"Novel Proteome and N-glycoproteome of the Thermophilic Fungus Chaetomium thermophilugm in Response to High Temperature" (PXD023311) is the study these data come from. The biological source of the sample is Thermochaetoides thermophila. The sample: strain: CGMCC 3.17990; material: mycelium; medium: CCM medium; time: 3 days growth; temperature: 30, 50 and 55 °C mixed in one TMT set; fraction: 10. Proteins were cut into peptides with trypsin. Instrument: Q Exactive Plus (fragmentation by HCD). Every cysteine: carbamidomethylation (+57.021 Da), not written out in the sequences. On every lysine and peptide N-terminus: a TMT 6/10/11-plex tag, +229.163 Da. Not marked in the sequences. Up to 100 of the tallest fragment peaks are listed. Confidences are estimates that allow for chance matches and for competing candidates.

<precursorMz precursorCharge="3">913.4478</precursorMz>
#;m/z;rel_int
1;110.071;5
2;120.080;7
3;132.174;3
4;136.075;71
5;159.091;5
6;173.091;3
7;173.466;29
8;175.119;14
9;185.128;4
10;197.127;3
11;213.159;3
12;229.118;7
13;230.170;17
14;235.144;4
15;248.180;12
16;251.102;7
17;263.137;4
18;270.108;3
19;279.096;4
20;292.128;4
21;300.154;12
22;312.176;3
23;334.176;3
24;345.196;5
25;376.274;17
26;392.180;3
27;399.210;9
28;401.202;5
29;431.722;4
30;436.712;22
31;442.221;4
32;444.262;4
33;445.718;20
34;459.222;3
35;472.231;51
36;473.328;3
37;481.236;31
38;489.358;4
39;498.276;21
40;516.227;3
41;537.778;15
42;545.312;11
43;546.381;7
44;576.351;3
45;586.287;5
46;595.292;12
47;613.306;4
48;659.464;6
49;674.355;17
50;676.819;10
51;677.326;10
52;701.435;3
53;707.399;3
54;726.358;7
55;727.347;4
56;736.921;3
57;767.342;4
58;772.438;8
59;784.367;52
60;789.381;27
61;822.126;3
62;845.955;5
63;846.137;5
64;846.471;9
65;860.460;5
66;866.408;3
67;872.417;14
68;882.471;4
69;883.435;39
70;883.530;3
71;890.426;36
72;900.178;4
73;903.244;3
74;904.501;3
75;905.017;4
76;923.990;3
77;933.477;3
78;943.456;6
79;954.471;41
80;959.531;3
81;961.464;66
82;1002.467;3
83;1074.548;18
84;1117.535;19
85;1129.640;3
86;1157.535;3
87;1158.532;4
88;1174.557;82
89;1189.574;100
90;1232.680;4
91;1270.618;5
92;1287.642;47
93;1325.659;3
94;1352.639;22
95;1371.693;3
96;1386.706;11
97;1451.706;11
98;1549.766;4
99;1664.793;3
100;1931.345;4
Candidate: DVTEDTALDYVLGYAVGNDVSHR (very high)
PTMs: only the fixed ones; Chemical formula: C116[13C]4H185N30[15N]O42; Monoisotopic mass: 2737.3398 Da; Precursor error: -6.6 ppm; Share of listed intensity explained: 70%; Bonds covered: 22 of 22; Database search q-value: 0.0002; Species: Chaetomium thermophilum; Measured neutral mass: 2737.322 Da; Stretches of unproven order: none
Peak labels: 175.119: y1+ | 312.176: y2+ | 399.210: y3+ | 498.276: y4+ | 613.306: y5+ | 727.347: y6+ | 784.367: y7+ | 883.435: y8+ | 442.221: y8++ | 954.471: y9+ | 1117.535: y10+ | 1174.557: y11+ | 1287.642: y12+ | 1386.706: y13+ | 1549.766: y14+ | 1664.793: y15+ | 345.196: b1+ | 444.262: b2+ | 545.312: b3+ | 674.355: b4+ | 789.381: b5+ | 890.426: b6+ | 961.464: b7+ | 1074.548: b8+ | 1189.574: b9+ | 1352.639: b10+ | 1451.706: b11+ | 595.292: y5-H2O+ | 767.342: y7-NH3+ | 866.408: y8-NH3+ | 1157.535: y11-NH3+ | 1270.618: y12-NH3+ | 872.417: b6-H2O+ | 943.456: b7-H2O+ | 173.091: TA internal | 185.128: AL internal | 213.159: VL internal | 229.118: LD internal | 235.144: YV-CO internal | 251.102: DY-CO internal | 263.137: YV internal | 279.096: DY internal | 292.128: GYA internal | 300.154: ALD internal | 334.176: LGY internal | 392.180: LDY internal | 401.202: DTAL internal | 110.071: immonium H | 136.075: immonium Y | 230.170: cleaved tag | 1158.532: y11-NH3+ M+1